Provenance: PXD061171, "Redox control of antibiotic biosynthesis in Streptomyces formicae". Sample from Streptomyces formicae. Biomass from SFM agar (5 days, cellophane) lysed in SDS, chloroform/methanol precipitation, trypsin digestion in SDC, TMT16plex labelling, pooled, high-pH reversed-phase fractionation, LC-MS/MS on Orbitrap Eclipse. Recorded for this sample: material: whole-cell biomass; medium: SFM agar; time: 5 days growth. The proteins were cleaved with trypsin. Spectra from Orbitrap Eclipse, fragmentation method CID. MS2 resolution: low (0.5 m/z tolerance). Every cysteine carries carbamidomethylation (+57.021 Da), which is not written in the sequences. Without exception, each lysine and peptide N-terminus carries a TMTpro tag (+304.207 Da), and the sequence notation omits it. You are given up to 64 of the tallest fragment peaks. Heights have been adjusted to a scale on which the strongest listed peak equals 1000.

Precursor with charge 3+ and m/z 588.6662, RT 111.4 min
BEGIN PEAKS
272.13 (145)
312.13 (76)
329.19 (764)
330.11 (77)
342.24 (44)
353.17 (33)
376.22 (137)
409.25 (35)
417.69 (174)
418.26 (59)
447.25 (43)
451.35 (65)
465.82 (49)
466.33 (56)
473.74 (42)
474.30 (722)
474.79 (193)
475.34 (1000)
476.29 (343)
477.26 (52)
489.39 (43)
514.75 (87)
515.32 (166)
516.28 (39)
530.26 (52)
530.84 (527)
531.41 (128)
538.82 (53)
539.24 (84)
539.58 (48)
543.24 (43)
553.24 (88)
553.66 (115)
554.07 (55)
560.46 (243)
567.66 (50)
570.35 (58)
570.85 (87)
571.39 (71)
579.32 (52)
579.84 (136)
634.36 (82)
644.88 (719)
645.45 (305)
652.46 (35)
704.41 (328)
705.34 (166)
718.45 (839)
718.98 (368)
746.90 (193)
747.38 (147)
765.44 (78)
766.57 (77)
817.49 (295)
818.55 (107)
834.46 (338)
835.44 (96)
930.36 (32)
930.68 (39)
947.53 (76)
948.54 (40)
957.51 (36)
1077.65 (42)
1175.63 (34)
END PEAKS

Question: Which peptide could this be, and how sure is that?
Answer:
  SELAEILDLFGPR: 99%

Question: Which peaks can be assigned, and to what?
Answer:
272.13 → y2
312.13 → y3-NH3
329.19 → y3
409.25 → y7^2+
417.69 → b5^2+
474.30 → b6^2+
476.29 → y4
477.26 → y4 isotope
530.26 → y9^2+
571.39 → y5-H2O
579.32 → b8-H2O^2+
634.36 → b3
644.88 → b9^2+
704.41 → y6
718.45 → b10^2+
746.90 → b11^2+
817.49 → y7
818.55 → y7 isotope
834.46 → b5
835.44 → b5 isotope
930.68 → y8
947.53 → b6
948.54 → b6 isotope
1175.63 → b8

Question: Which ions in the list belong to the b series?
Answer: b3, b5, b6, b8, b9, b10 and b11.